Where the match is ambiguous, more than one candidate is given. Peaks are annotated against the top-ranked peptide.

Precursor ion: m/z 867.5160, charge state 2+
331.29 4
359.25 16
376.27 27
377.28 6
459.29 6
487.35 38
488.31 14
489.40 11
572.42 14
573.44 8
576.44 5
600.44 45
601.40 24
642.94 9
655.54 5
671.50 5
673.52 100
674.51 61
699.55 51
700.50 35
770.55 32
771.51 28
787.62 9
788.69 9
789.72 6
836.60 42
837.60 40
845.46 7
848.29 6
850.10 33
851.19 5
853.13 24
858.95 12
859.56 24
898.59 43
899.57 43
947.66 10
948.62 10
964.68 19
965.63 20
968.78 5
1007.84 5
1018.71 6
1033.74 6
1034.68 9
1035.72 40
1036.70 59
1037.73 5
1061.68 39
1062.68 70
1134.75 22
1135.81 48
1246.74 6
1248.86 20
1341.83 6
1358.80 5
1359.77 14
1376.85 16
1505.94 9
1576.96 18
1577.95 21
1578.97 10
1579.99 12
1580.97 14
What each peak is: 331.29 [a1]; 359.25 [b1]; 376.27 [y1]; 377.28 [y1 M+1]; 459.29 [a2]; 487.35 [b2]; 488.31 [b2 M+1]; 489.40 [y2]; 572.42 [a3]; 576.44 [y3]; 600.44 [b3]; 655.54 [y4-H2O]; 671.50 [a4]; 673.52 [y4]; 699.55 [b4]; 770.55 [b5]; 836.60 [y5]; 898.59 [b6]; 947.66 [y6-NH3]; 964.68 [y6]; 1018.71 [y7-NH3]; 1033.74 [a7]; 1035.72 [y7]; 1061.68 [b7]; 1134.75 [y8]; 1341.83 [b10-NH3]; 1358.80 [b10]
Putative IDs:
#1 (tmt)-EQIVAQYPSLK(tmt) 0.99
Molecular formula: C74[13C]8H134N16[15N]2O22; Mass error: +2.6 ppm; Explained intensity: 45%; Source protein: Serine protease FAM111A (FAM111A, Q96PZ2); Species: Homo sapiens; Observed mass: 1733.017 Da; Order not fixed by the main ion series: none

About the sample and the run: The sample analysed here came from Homo sapiens. Sample details: run type: fraction series; strain: Jurkat; material: cells; health: T-cell acute lymphoblastic leukemia cell line; time: 4 hours; tmt channels: vehicle (DMSO) x3, ALV1 1 µM, ALV2 1 µM; fraction: 19. The peptides result from digestion with trypsin. The spectra come from Orbitrap Fusion Lumos, and fragmentation was by CID. MS2 resolution: low (0.5 m/z tolerance).